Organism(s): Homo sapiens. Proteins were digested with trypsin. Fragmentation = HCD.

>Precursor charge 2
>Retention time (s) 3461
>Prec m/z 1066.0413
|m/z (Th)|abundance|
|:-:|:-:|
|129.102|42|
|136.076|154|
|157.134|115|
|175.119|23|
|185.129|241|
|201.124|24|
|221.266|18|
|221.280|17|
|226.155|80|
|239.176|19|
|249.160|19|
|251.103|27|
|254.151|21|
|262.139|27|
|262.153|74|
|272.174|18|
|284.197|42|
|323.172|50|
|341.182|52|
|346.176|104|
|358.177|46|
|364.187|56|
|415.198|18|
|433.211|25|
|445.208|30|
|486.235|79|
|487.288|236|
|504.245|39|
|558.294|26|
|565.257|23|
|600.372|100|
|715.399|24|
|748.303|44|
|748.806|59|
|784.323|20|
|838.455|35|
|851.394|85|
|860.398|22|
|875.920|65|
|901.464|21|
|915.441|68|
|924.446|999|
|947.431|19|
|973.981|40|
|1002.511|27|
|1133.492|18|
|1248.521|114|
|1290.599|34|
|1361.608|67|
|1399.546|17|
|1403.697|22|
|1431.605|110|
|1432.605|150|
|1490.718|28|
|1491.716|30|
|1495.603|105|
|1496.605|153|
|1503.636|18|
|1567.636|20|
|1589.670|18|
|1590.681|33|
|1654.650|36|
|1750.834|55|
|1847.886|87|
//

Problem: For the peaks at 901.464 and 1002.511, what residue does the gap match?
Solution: Here the gap is 101.047, a match for threonine (T) with its residue mass of 101.048.

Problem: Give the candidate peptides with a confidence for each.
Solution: AIVPPYSLC(+57.02)QTGEDLPKDK
Confidence: almost certain, 99%
Next best: n/a

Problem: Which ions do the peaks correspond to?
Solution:
262.139 → y2
487.288 → y4
600.372 → y5
715.399 → y6
901.464 → y8
1002.511 → y9
1290.599 → y11
1403.697 → y12
1490.718 → y13
1750.834 → y15
875.920 → y15++
1847.886 → y16
924.446 → y16++
973.981 → y17++
185.129 → b2
284.197 → b3
129.102 → y1-H2O
915.441 → y16-H2O++
157.134 → a2
201.124 → internal-SL
226.155 → internal-PK
251.103 → internal-YS
341.182 → internal-PKD
346.176 → internal-YSL-H2O
358.177 → internal-PPY
364.187 → internal-YSL
445.208 → internal-PPYS
558.294 → internal-PPYSL
136.076 → Imm-Y
1491.716 → y13 iso1